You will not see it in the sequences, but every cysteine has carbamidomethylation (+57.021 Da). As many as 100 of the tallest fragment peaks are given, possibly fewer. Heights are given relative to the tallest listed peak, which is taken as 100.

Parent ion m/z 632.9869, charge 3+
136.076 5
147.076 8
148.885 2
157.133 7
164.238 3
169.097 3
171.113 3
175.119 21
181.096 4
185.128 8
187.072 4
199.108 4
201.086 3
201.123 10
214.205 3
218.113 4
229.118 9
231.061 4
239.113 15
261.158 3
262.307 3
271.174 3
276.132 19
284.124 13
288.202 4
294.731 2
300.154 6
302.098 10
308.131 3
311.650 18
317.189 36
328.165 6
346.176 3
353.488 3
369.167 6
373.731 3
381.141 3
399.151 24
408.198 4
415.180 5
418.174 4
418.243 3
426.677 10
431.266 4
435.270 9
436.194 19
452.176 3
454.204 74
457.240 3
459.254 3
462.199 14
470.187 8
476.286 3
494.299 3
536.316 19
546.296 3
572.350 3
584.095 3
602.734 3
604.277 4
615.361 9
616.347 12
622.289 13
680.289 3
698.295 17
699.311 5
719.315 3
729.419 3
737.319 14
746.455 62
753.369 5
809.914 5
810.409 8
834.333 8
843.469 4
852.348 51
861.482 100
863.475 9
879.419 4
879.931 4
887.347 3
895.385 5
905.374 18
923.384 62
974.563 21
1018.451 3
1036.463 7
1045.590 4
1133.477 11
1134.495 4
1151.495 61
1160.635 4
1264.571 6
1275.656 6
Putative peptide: HTSQPADDALDIPTFLR (confident)
Modified residues: none | Elemental formula: C83H129N23O28 | Calculated mass: 1895.9377 Da | Matched intensity: 85% | Bond coverage: 14 of 16 | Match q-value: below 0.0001 | Protein: Cell division protein FtsZ (ftsZ, A0ABM5LVY4) | Location: 359-375 | Protein's organism: Bacillus atrophaeus
Peak annotations: {"175.12": "y1", "288.20": "y2", "435.27": "y3", "536.32": "y4", "317.19": "y5^2", "746.46": "y6", "373.73": "y6^2", "861.48": "y7", "974.56": "y8", "1160.64": "y10", "1275.66": "y11", "239.11": "b2", "454.20": "b4", "276.13": "b5^2", "622.29": "b6", "311.65": "b6^2", "737.32": "b7", "369.17": "b7^2", "852.35": "b8", "426.68": "b8^2", "923.38": "b9", "462.20": "b9^2", "1036.46": "b10", "1151.50": "b11", "1264.57": "b12", "271.17": "y2-NH3", "418.24": "y3-NH3", "615.36": "y5-H2O", "616.35": "y5-NH3", "843.47": "y7-H2O", "308.13": "b3-H2O", "436.19": "b4-H2O", "604.28": "b6-H2O", "719.32": "b7-H2O", "834.33": "b8-H2O", "905.37": "b9-H2O", "1018.45": "b10-H2O", "1133.48": "b11-H2O", "895.39": "a9", "157.13": "internal AL-CO", "169.10": "internal PA", "171.11": "internal PT-CO", "181.10": "internal PT-H2O", "185.13": "internal AL", "187.07": "internal AD", "199.11": "internal PT", "201.12": "internal LD-CO", "229.12": "internal LD", "231.06": "internal DD", "261.16": "internal FL", "284.12": "internal PAD", "300.15": "internal DAL", "302.10": "internal ADD", "328.17": "internal PTF-H2O", "346.18": "internal PTF", "399.15": "internal PADD", "415.18": "internal DDAL", "470.19": "internal PADDA"}

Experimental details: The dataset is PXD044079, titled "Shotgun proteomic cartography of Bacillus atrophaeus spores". Sample organism: Bacillus atrophaeus ATCC 9372. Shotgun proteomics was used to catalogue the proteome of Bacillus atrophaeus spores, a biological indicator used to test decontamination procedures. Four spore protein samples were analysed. Recorded for this sample: strain: ATCC 9372; material: spores; extract: SDS-PAGE single band, trypsin digest. Digestion enzyme: trypsin. The mass spectrometer used for acquisition was Q Exactive HF.